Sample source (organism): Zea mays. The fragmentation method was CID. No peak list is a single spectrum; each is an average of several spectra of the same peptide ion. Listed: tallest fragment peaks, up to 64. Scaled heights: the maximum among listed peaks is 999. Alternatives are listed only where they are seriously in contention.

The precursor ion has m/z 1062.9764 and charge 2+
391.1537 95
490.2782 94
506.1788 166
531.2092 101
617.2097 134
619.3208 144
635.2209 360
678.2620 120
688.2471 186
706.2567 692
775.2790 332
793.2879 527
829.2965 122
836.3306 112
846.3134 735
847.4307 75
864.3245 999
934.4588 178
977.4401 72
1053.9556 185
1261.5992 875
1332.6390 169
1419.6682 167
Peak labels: y4 (490.2782); y5 +E (619.3208); y7 +DI (847.4307); y8 +S (934.4588); y11 +PTE (1261.5992); y12 +A (1332.6390); y13 +S (1419.6682); b4 (391.1537); b5 +D (506.1788); b6 +E (635.2209); b7 +A (706.2567); b8 +S (793.2879); b9 +A (864.3245); b6-H2O (617.2097); b7-H2O (688.2471); b8-H2O (775.2790); b9-H2O (846.3134); a7 (678.2620); a9 (836.3306); precursor-H2O 2+ (1053.9556)
Candidate: GDFADEASAPTESDIEETLK
Conf.: high
Mods: none
Formula: C89H137N21O39
Calculated monoisotopic mass: 2123.9383 Da
Share of listed intensity explained: 96%
Bond coverage: 10 of 19
Order taken from the database: G1-A4, P10-E12, D14-I15, E17-K20